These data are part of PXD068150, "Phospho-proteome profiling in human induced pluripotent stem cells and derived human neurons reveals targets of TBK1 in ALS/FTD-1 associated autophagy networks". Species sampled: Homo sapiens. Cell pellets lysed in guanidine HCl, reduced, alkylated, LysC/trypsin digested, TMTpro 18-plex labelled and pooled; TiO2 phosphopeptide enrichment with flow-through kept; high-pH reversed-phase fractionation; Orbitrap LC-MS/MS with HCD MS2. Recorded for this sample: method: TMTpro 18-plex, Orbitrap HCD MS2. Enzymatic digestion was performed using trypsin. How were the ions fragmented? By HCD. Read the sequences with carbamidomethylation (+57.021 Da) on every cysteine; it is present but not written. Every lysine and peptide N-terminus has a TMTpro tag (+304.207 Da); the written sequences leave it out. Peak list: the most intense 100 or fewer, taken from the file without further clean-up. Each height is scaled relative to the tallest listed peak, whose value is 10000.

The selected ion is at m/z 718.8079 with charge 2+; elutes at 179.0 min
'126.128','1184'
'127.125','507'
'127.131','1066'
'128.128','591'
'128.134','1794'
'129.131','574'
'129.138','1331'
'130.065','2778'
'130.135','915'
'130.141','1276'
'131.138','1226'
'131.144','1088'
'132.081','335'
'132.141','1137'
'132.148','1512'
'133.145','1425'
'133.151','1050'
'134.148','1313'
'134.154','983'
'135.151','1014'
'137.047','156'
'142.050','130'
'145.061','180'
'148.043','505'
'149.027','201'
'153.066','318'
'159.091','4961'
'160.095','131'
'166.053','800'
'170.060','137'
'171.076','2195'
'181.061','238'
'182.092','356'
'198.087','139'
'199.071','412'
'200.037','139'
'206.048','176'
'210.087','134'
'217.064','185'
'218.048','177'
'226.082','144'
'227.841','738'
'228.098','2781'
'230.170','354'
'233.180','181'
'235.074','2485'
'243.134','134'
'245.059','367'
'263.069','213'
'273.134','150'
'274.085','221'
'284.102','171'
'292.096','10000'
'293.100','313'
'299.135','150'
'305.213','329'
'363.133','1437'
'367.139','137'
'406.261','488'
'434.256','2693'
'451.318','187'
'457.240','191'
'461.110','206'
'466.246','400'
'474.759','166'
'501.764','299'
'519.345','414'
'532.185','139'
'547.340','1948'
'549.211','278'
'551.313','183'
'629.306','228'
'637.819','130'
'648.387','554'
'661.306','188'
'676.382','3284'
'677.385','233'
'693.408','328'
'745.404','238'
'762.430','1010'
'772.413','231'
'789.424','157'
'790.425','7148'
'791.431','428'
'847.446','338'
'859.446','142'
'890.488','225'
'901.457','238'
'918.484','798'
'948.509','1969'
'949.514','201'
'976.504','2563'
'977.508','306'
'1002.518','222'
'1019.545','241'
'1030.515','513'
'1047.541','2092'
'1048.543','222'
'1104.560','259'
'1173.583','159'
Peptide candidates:
1. ELENWAGS(ph)M(ox) (confidence 0.99)
PTMs: phosphorylation on S8 and oxidation on M9 | Intensity explained: 78% | Bonds covered: 8 of 8 | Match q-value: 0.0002 | Protein: Charged multivesicular body protein 4b (CHMP4B, Q9H444) | Location: 216-224 | Taxon: Homo sapiens
Ion assignments: 126.128 is reporter ion; 127.125 is reporter ion; 127.131 is reporter ion; 128.128 is reporter ion; 128.134 is reporter ion; 129.131 is reporter ion; 129.138 is reporter ion; 130.135 is reporter ion; 130.141 is reporter ion; 131.138 is reporter ion; 131.144 is reporter ion; 132.141 is reporter ion; 132.148 is reporter ion; 133.145 is reporter ion; 133.151 is reporter ion; 134.148 is reporter ion; 134.154 is reporter ion; 135.151 is reporter ion; 148.043 is y1-H2O; 159.091 is imm W; 160.095 is imm W 13C; 166.053 is y1; 235.074 is y2-H3PO4; 243.134 is internal LE; 292.096 is y3-H3PO4; 293.100 is y3-H3PO4 13C; 305.213 is tag ion; 363.133 is y4-H3PO4; 406.261 is a1; 434.256 is b1; 461.110 is y4; 519.345 is a2; 547.340 is b2; 549.211 is y5-H3PO4; 648.387 is a3; 676.382 is b3; 677.385 is b3 13C; 762.430 is a4; 772.413 is b4-H2O; 790.425 is b4; 791.431 is b4 13C; 948.509 is a5; 949.514 is a5 13C; 976.504 is b5; 977.508 is b5 13C; 1019.545 is a6; 1030.515 is b6-NH3; 1047.541 is b6; 1048.543 is b6 13C; 1104.560 is b7; 1173.583 is b8-H3PO4